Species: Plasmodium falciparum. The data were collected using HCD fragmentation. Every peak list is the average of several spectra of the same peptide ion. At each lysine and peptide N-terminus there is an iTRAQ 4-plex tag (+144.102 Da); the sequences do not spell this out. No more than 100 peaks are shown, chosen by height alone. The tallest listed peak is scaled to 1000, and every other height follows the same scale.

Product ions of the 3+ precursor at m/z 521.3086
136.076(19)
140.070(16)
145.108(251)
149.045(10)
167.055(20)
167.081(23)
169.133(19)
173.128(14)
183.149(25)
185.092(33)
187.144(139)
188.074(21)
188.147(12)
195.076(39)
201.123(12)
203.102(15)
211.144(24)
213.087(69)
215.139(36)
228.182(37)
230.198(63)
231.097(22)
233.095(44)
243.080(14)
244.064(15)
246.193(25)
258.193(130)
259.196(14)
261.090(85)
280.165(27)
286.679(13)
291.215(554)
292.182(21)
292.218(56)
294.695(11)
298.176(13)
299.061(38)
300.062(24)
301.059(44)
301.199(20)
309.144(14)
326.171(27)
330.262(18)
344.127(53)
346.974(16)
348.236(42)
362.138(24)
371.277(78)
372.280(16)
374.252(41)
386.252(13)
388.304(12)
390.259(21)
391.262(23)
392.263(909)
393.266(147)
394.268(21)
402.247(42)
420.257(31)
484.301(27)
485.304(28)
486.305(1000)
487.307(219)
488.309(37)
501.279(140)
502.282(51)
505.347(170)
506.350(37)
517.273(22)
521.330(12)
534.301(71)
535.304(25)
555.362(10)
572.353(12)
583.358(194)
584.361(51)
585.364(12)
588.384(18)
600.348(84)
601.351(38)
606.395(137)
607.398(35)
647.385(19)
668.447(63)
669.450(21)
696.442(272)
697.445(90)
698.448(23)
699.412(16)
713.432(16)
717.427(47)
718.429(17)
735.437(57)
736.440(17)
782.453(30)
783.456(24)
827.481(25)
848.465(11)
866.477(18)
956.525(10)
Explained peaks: {"291.215": "y1", "392.263": "y2", "505.347": "y3", "606.395": "y4", "735.437": "y5", "866.477": "y6", "258.193": "b1", "371.277": "b2", "486.305": "b3", "583.358": "b4", "696.442": "b5", "827.481": "b6", "956.525": "b7", "374.252": "y2-H2O", "588.384": "y4-H2O", "294.695": "y4-H2O²⁺", "717.427": "y5-H2O", "848.465": "y6-H2O", "230.198": "a1", "555.362": "a4", "668.447": "a5", "183.149": "internal PL-CO", "185.092": "internal DP-CO", "187.144": "internal TI-CO", "203.102": "internal ET-CO", "211.144": "internal PL", "213.087": "internal DP", "215.139": "internal TI", "231.097": "internal ET", "233.095": "internal ME-CO", "243.080": "internal ME-H2O", "261.090": "internal ME", "326.171": "internal LDP", "344.127": "internal MET-H2O", "362.138": "internal MET", "145.108": "intact tag", "188.147": "internal TI-CO+i", "259.196": "b1+i", "292.218": "y1+i", "372.280": "b2+i", "393.266": "y2+i", "394.268": "y2+2i", "487.307": "b3+i", "488.309": "b3+2i", "506.350": "y3+i", "584.361": "b4+i", "585.364": "b4+2i", "607.398": "y4+i", "669.450": "a5+i", "697.445": "b5+i", "698.448": "b5+2i", "718.429": "y5-H2O+i", "736.440": "y5+i"}
Possible sequences: {"ILDPLMETITK": "99%"}
PTMs: only the fixed ones
Monoisotopic mass: 1560.9041 Da
Share of listed intensity explained: 81%
Backbone bonds with an ion: 10 of 10